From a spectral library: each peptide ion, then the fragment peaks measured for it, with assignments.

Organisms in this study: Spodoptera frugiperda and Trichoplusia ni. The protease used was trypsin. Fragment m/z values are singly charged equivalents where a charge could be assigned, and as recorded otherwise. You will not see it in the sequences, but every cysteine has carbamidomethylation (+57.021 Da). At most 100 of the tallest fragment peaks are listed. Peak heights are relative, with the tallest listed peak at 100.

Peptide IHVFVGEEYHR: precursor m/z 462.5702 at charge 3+
120.0810; 7.70 immonium F | 129.1024; 5.67 |
130.0864; 2.35 | 136.0761; 5.77 immonium Y |
147.1133; 8.13 | 149.0453; 6.40 |
166.0612; 9.38 | 167.0560; 3.42 |
175.1190; 9.52 y1 | 178.2104; 1.62 |
183.1496; 15.42 | 187.0713; 2.18 |
201.1237; 8.05 | 209.1405; 4.53 |
211.1443; 14.21 | 216.1347; 5.35 |
219.1496; 13.54 | 223.0638; 3.12 |
223.1553; 4.17 a2 | 225.0430; 2.37 |
229.1192; 5.52 | 234.1232; 4.30 |
234.1456; 26.88 | 237.1344; 4.65 |
238.1241; 1.23 y3 2+ | 247.1444; 7.23 |
251.1503; 18.91 b2 | 291.6384; 1.00 |
293.6419; 3.86 y4-H2O 2+ | 312.1777; 8.99 y2 |
316.1485; 2.17 | 341.0172; 33.77 |
347.2281; 8.28 | 350.2195; 13.36 b3 |
358.1598; 2.17 y5-H2O 2+ | 359.0280; 100.00 |
366.1937; 2.29 | 384.2041; 4.48 int(HVF) |
418.8734; 1.03 | 429.0884; 72.17 |
444.2440; 3.85 | 445.1208; 9.92 |
445.2201; 4.49 | 475.2408; 16.47 y3 |
483.2739; 1.26 int(HVFV) | 497.2877; 6.54 b4 |
518.2728; 19.05 | 518.7484; 1.29 y8 2+ |
540.2936; 2.53 | 568.2834; 1.09 y9 2+ |
582.2720; 14.09 | 586.2761; 2.91 y4-H2O |
604.2843; 15.37 y4 | 649.3140; 15.97 |
653.3807; 2.98 b6 | 669.3374; 3.09 |
708.3623; 1.86 | 713.3151; 7.49 |
714.3066; 7.54 | 733.3278; 4.63 y5 |
762.3961; 8.29 | 772.3382; 3.05 y6-H2O |
773.3255; 1.32 y6-NH3 | 790.3487; 36.03 y6 |
790.3542; 4.49 | 798.3809; 1.02 |
826.3974; 4.94 | 889.4202; 17.99 y7 |
1036.4830; 8.26 y8 | 1272.6130; 11.67 y10
Match confidence: 99%

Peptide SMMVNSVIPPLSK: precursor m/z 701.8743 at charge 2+
120.0811; 2.26 | 143.0817; 5.84 |
173.1287; 2.36 int(LS-CO) | 176.1070; 1.78 |
191.0852; 11.28 a2 | 201.1242; 1.36 int(LS) |
202.0811; 1.22 int(NS) | 203.1216; 5.42 int(MV-CO) |
211.1443; 1.23 int(IP) | 214.1180; 1.19 int(VN) |
219.0801; 22.55 b2 | 221.1288; 2.58 |
231.1147; 4.29 int(MV) | 234.1449; 3.80 y2 |
243.1339; 1.10 | 249.1239; 2.21 |
272.1719; 2.78 | 283.1411; 1.92 int(VNS-H2O) |
300.1352; 2.67 | 301.1510; 4.90 int(VNS) |
305.0993; 4.35 | 308.1974; 4.16 int(IPP) |
318.1451; 7.19 | 330.1664; 1.20 |
332.1121; 1.04 b3-H2O | 339.2026; 1.15 |
345.1577; 2.03 int(MVN) | 350.1204; 16.77 b3 |
382.2098; 1.36 | 395.2293; 2.77 int(PPLS) |
400.2251; 1.13 | 413.2396; 8.57 |
414.1786; 1.15 | 421.1921; 1.37 a4 |
431.2232; 1.02 | 444.2832; 8.24 y4 |
449.1887; 2.87 b4 | 513.2468; 1.49 |
518.2109; 1.91 | 523.3250; 7.16 y5-H2O |
541.3352; 100.00 y5 | 610.3688; 7.99 |
611.3712; 10.14 | 615.2301; 1.23 |
632.2440; 2.65 | 650.2604; 1.55 b6 |
654.4198; 15.92 y6 | 711.4164; 5.49 |
712.4209; 7.40 | 753.4877; 4.24 y7 |
824.4994; 4.74 | 825.5025; 9.56 |
840.5223; 9.72 y8 | 936.5397; 1.95 |
937.5372; 3.50 y9-NH3 | 953.5427; 5.62 |
954.5557; 34.55 y9 | 1053.6324; 6.91 y10 |
1067.6320; 4.22 | 1154.6606; 12.78 |
1184.6687; 1.42 y11 | 1185.6844; 1.75
Match confidence: 99%

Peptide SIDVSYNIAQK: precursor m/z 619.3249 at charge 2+
128.1074; 3.05 | 129.1024; 4.90 y1-H2O |
130.0864; 3.25 y1-NH3 | 136.0760; 1.43 immonium Y |
147.1131; 7.36 y1 | 173.1288; 100.00 a2 |
175.1197; 1.68 | 181.0968; 1.00 |
187.1080; 12.76 int(VS) | 200.1034; 1.35 int(AQ) |
200.1400; 1.37 int(NI-CO) | 201.1235; 26.37 b2 |
209.0931; 2.70 | 215.1030; 4.10 int(DV) |
223.1091; 1.21 int(SY-CO) | 224.1397; 1.40 |
228.1350; 1.62 int(NI) | 229.1188; 4.99 int(ID) |
240.1351; 1.43 | 251.1005; 1.14 int(SY) |
257.1614; 3.32 y2-H2O | 258.1452; 6.14 y2-NH3 |
275.1709; 6.35 y2 | 302.1357; 4.22 int(DVS) |
316.1508; 42.63 b3 | 333.1781; 3.30 |
337.1880; 2.98 | 346.2090; 16.59 y3 |
365.1425; 6.13 | 387.2246; 1.41 a4 |
415.2187; 1.39 b4 | 448.1987; 2.71 |
450.2310; 1.02 | 459.2923; 6.98 y4 |
465.1971; 1.10 int(DVSY) | 478.2314; 4.39 int(SYNI) |
521.2731; 1.30 | 549.2730; 3.41 |
562.8063; 7.46 | 563.3190; 2.81 |
573.3356; 9.49 y5 | 579.2455; 4.51 |
646.2964; 1.02 | 674.3143; 1.43 |
675.3286; 4.27 | 676.3112; 1.63 |
692.3243; 5.61 | 736.3993; 13.82 y6 |
737.3900; 2.68 | 746.3459; 1.59 |
763.3571; 1.49 | 774.4116; 3.92 |
823.4322; 55.57 y7 | 873.4689; 2.76 |
922.4999; 20.57 y8 | 1019.5191; 1.38 y9-H2O |
1020.5101; 3.45 | 1037.5282; 80.27 y9 |
1038.7772; 1.29
Match confidence: 99%

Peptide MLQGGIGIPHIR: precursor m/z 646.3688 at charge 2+
120.0803; 1.84 | 127.0863; 1.56 |
127.8436; 1.05 | 129.0656; 1.40 |
129.1024; 1.67 | 130.0863; 2.49 |
136.7474; 1.32 | 143.1181; 1.92 |
147.1126; 3.61 | 153.0356; 1.74 |
163.7301; 1.31 | 169.1339; 2.14 |
172.1154; 6.56 | 173.0333; 1.31 |
175.1192; 9.33 y1 | 186.0881; 2.34 int(QG) |
197.1289; 6.14 | 197.8660; 1.65 |
215.1387; 23.57 | 217.1153; 2.71 |
217.1372; 37.72 a2 | 228.1335; 1.78 int(GGI) |
235.1187; 2.58 int(PH) | 242.1504; 7.09 int(LQ) |
243.1088; 3.35 int(QGG) | 243.1345; 7.59 |
245.1326; 10.50 b2 | 311.1715; 1.66 |
333.1769; 2.77 | 339.1674; 3.02 |
356.1922; 2.83 int(LQGG) | 373.1925; 7.77 b3 |
396.1874; 11.79 | 403.2302; 1.57 |
425.2612; 5.33 y3 | 430.2162; 2.29 b4 |
441.2498; 2.13 | 481.2826; 1.99 |
505.2883; 6.36 y4-NH3 | 506.7937; 2.55 |
522.3152; 85.50 y4 | 524.3073; 5.77 y10 2+ |
529.2910; 1.88 | 572.3201; 2.34 |
635.4047; 3.12 y5 | 692.4200; 63.57 y6 |
704.3453; 2.08 | 805.3931; 14.16 |
805.5264; 6.84 | 862.5263; 26.59 y8 |
902.5150; 3.07 y9-NH3 | 919.5494; 100.00 y9 |
928.7661; 1.76 | 936.4375; 24.33 |
1029.5873; 34.08 | 1031.5736; 6.05 |
1047.6075; 46.97 y10 | 1049.5100; 14.18
Match confidence: 99%